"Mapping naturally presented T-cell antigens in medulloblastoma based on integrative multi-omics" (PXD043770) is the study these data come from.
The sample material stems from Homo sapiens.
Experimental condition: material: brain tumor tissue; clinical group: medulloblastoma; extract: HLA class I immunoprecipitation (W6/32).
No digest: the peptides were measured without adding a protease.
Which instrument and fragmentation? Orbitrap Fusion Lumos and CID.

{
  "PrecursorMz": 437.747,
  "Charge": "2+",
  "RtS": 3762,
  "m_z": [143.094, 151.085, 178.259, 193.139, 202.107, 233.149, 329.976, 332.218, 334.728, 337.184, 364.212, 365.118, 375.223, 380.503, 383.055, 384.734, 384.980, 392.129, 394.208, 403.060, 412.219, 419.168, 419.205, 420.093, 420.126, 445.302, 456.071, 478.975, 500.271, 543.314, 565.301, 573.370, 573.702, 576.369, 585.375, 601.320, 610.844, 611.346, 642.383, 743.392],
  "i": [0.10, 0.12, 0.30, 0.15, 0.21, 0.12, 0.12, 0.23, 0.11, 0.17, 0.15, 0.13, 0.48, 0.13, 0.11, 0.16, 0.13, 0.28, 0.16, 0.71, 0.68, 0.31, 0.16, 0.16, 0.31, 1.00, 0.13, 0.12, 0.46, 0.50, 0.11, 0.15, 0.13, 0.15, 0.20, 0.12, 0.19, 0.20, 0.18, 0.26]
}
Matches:
1. ALSEVTAAL (moderate)
Measured neutral mass: 873.479 Da
Annotation: 375.223 y4; 500.271 b5; 601.320 b6; 743.392 b8